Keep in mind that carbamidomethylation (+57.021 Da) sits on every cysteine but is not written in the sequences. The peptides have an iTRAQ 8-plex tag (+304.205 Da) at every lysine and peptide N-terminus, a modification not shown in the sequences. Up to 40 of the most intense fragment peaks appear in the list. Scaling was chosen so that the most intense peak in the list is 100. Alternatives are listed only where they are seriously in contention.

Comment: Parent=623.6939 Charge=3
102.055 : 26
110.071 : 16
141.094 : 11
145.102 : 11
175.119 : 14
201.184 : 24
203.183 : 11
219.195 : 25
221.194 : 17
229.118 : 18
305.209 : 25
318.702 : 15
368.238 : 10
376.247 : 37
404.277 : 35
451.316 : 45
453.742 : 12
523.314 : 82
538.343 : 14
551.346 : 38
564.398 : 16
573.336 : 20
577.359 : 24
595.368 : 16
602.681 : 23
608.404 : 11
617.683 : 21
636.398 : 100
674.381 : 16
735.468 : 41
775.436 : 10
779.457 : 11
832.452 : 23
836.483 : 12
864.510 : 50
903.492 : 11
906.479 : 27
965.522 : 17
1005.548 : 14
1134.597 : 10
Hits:
1) AFIVEVDN(-17.03)VGSK 70%
Fragment assignments:
- 102.06: immonium E
- 229.12: int(VE)
- 305.21: intact tag
- 376.25: b1
- 451.32: y1
- 453.74: y6++
- 523.31: b2
- 538.34: y2
- 577.36: y3-H2O
- 595.37: y3
- 608.40: a3
- 617.68: parent-H2O+++
- 636.40: b3
- 735.47: b4
- 864.51: b5
- 906.48: y6
- 1005.55: y7
- 1134.60: y8

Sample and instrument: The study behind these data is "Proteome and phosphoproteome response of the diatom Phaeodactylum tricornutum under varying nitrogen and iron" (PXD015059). The sample originates from Phaeodactylum tricornutum. Sample conditions: material: cells. Proteins were digested with trypsin. Data were collected on LTQ Orbitrap Velos.